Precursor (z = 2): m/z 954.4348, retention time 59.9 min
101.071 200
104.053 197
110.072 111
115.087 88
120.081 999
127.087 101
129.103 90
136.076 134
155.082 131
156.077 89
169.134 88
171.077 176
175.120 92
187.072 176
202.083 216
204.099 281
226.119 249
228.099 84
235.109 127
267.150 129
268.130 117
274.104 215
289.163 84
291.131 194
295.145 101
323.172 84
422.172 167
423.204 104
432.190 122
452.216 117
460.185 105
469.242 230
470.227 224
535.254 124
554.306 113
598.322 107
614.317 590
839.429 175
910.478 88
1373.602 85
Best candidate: FFQSFGDLSSADAIMSNA
Confidence: 90%
Mods: none; Molecular formula: C84H122N20O29S; Precursor mass error: +7.5 ppm; Matched intensity: 48%; Neutral mass: 1906.855 Da; Order not shown by the fragments: S4-A13, N17-A18
Fragment annotation:
204.099	y2
291.131	y3
422.172	y4
535.254	y5
295.145	b2
423.204	b3
1373.602	b13
187.072	y2-NH3
274.104	y3-NH3
267.150	a2
202.083	int SN
235.109	int SF
101.071	Q immonium
104.053	M immonium
120.081	F immonium

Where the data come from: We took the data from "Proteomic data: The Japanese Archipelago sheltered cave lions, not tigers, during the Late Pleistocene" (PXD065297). Modern bone powder (20 mg) incubated in 50 mM ammonium bicarbonate at 65 °C, BCA-quantified, 20 µg digested overnight with trypsin, C18 StageTip cleanup; nanoLC C18 15 cm column, 77-min gradient, Orbitrap DDA. Recorded for this sample: organism: Panthera tigris; material: bone; setting: modern museum specimen; extract: ammonium bicarbonate extraction, trypsin digestion. The peptides come from proteins digested with trypsin. Note that the data were acquired on Orbitrap Exploris 480 with HCD fragmentation.